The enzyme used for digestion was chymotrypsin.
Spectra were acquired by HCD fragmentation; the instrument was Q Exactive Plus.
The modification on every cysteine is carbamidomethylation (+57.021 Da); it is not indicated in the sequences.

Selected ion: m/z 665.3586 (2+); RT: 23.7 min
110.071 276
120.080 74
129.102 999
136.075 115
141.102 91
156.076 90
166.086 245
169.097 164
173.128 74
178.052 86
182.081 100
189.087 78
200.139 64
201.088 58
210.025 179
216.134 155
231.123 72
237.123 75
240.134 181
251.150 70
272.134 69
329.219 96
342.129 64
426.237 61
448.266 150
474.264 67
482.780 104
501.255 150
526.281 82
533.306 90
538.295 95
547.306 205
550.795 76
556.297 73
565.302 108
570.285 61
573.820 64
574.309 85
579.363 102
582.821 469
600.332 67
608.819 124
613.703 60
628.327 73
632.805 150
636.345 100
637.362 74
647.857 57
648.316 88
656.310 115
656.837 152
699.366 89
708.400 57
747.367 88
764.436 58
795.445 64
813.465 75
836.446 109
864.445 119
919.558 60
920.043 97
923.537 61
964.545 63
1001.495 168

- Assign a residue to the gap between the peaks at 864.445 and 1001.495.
  Here the gap is 137.050, a match for histidine (H) with its residue mass of 137.059.

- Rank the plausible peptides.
  ISKHLEQKEAF
Chance of being right: 99%

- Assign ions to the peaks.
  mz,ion
110.07,imm H
120.08,imm F
166.09,y1
173.13,a2
201.09,EA internal
216.13,SK internal
237.12,y2
251.15,HL internal
329.22,b3
448.27,b4-H2O
474.26,b8-NH3++
482.78,b8++
501.26,y8++
538.30,b9-H2O++
547.31,b9++
556.30,y9-H2O++
565.30,y9++
573.82,b10-H2O++
574.31,b10-NH3++
579.36,b5
582.82,b10++
608.82,y10++
656.84,parent-NH3++
708.40,b6
864.45,y7
964.55,b8
1001.50,y8

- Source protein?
  Kalirin (KALRN, O60229), residues 1052 to 1062; number of other genes with the same peptide: 1.

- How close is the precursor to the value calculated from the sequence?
  Taking 665.3617 as the calculated m/z, the error equals -4.7 ppm.

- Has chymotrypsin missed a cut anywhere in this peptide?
  1, after L5.